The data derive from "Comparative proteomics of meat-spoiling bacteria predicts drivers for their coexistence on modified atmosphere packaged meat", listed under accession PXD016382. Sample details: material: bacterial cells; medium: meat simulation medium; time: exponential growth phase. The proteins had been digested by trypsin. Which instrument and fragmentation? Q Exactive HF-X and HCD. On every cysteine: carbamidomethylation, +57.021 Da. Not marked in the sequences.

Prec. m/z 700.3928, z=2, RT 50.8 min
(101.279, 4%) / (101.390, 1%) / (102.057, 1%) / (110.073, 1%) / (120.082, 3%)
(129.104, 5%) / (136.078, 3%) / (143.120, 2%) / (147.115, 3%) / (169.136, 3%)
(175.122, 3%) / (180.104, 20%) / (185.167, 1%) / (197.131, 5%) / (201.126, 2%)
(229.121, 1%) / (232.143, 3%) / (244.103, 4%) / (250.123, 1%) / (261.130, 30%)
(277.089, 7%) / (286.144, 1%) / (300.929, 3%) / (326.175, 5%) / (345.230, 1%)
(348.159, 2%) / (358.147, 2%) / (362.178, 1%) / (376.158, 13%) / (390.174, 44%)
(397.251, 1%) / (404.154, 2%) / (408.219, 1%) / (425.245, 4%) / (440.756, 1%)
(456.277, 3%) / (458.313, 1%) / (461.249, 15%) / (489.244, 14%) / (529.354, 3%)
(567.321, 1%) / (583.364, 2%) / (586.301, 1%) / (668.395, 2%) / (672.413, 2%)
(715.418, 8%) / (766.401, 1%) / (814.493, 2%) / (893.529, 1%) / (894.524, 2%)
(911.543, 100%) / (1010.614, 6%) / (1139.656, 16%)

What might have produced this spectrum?
1. IM[Oxidation]EVPVGEALIGR (0.99)

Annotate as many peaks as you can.
y9 = 911.54 | b3 = 390.17 | b2 = 261.13 | y11 = 1139.66 | a4 = 461.25 | b4 = 489.24 | int M[Oxidation]EV = 376.16 | y7 = 715.42 | int M[Oxidation]E = 277.09 | y10 = 1010.61 | b2-CH4SO = 197.13 | b3-CH4SO = 326.18 | b4-CH4SO = 425.25 | y5 = 529.35 | y2 = 232.14 | y9²⁺ = 456.28 | y1 = 175.12 | y8 = 814.49 | parent-CH4SO²⁺ = 668.40 | int M[Oxidation]EV-H2O = 358.15 | int EV-CO = 201.13 | y9-NH3 = 894.52 | y3 = 345.23 | a3 = 362.18 | y9-H2O = 893.53 | int EV = 229.12 | int PVGEAL = 567.32 | b5 = 586.30 | imm E = 102.06 | y4 = 458.31 | int VGE = 286.14

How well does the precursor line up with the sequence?
The calculated m/z comes out at 700.3843, for an error of +12.1 ppm.

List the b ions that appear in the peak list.
b2, b3, b4 and b5.

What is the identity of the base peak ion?
Ion: y9. m/z: 911.543. Corresponds to the last 9 residues (PVGEALIGR), charge 1+.